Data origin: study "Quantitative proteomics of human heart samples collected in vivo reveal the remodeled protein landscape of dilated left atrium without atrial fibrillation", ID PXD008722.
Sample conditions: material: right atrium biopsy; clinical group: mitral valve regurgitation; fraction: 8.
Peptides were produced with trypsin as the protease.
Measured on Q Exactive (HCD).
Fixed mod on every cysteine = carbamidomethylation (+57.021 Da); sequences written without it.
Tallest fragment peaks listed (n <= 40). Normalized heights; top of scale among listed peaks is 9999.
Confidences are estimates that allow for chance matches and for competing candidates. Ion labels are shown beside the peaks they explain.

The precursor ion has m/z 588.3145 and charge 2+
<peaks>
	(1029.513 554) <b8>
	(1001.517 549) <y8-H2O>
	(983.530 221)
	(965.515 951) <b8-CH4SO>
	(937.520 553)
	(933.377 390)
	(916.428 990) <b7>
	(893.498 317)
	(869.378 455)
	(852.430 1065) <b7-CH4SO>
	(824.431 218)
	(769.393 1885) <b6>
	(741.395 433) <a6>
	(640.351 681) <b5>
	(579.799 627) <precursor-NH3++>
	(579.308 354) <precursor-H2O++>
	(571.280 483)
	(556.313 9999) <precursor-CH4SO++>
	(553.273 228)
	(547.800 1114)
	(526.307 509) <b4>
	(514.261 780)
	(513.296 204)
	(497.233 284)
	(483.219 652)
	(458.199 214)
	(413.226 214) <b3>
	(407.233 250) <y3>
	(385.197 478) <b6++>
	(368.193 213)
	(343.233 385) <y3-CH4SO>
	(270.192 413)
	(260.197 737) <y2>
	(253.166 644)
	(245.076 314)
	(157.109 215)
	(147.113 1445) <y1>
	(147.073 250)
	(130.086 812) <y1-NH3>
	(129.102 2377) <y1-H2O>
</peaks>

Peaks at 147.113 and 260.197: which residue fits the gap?
The distance between the peaks is 113.084, which fits the residue mass of leucine or isoleucine (L/I), 113.084.

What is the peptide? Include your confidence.
RQQLNEM[+15.9949]LK
Match probability: 99%
Close rivals: none found

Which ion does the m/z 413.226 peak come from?
What appears at m/z 413.226 is b3, namely the first 3 residues (RQQ), charge 1+.